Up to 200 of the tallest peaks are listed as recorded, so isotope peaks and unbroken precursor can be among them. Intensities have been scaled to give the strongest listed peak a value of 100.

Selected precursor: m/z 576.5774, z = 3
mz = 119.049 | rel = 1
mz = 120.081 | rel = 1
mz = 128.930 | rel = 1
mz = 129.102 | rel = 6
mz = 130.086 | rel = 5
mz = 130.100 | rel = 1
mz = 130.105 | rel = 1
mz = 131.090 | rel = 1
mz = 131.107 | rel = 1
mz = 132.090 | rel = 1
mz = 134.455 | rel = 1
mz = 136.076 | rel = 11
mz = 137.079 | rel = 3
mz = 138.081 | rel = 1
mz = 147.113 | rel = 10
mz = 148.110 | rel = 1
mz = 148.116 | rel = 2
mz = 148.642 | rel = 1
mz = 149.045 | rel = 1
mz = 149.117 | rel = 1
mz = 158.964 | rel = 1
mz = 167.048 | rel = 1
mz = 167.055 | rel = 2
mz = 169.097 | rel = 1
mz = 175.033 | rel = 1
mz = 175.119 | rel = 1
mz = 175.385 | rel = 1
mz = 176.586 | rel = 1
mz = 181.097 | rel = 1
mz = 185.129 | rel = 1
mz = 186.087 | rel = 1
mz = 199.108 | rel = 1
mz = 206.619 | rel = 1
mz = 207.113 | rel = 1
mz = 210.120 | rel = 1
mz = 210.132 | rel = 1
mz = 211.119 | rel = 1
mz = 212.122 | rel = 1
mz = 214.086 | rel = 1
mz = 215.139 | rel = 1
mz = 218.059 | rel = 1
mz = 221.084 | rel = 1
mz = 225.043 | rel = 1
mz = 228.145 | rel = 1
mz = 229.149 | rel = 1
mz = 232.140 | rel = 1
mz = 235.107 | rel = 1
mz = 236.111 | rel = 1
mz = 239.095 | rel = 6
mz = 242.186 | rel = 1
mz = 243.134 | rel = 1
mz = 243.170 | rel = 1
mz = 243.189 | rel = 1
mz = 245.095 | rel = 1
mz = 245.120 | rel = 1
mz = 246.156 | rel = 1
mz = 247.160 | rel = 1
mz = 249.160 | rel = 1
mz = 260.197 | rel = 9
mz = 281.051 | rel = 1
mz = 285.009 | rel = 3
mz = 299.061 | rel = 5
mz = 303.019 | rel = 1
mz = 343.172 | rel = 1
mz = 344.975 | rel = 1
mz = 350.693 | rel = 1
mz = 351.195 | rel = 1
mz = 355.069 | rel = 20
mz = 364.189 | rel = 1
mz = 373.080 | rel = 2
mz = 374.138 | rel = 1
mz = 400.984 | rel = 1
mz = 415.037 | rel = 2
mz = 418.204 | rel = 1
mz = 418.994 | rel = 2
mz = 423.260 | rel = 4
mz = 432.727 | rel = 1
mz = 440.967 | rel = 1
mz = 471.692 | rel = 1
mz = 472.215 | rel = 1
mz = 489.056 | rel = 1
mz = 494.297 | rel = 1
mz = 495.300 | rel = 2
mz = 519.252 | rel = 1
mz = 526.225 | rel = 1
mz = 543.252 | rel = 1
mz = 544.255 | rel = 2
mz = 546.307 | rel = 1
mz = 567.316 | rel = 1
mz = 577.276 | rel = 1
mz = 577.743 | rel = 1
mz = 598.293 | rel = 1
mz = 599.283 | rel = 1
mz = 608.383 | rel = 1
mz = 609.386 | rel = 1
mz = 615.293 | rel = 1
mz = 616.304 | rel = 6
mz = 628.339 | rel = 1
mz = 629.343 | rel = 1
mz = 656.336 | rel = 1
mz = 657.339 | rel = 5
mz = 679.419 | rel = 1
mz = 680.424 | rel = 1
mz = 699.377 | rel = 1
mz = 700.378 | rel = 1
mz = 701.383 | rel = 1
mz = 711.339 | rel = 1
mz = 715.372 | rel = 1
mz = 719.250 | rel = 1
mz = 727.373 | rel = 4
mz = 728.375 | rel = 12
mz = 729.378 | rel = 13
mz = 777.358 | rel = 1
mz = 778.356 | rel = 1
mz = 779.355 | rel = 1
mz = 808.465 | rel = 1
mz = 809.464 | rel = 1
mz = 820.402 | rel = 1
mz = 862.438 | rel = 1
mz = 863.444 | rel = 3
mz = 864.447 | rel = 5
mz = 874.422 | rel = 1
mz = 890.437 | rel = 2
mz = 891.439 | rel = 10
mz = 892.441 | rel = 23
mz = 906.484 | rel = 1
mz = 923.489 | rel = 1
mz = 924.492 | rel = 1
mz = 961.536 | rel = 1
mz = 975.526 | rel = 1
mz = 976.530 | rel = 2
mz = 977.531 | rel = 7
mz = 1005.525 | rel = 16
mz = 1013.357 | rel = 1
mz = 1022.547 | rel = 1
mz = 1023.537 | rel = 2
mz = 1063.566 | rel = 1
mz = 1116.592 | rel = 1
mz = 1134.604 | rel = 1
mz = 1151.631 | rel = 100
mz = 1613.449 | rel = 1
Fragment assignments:
175.12 y1
232.14 y2
181.10 y3^2+
418.20 y4
519.25 y5
616.30 y6
715.37 y7
1013.36 b8
343.17 y3-18
598.29 y6-18
599.28 y6-17
120.08 Imm-F
Assignment: FM(ox)PM(ox)EC(cam)GQVPTGEGR
Match confidence: 0.60

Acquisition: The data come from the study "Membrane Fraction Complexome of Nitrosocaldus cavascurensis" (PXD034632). The origin of the sample is Candidatus Nitrosocaldus cavascurensis. Experimental condition: material: cell membrane fraction; medium: freshwater medium with 1 mM ammonium chloride and 1 mM pyruvate; setting: bioreactor batch culture at 68 °C, pH 7.0; extract: n-dodecyl-beta-D-maltoside solubilized membrane proteins, blue-native PAGE gel bands. The enzyme used for digestion was trypsin. Instrument used: Q Exactive HF. The software merged each recognised isotope cluster into one peak at charge 1.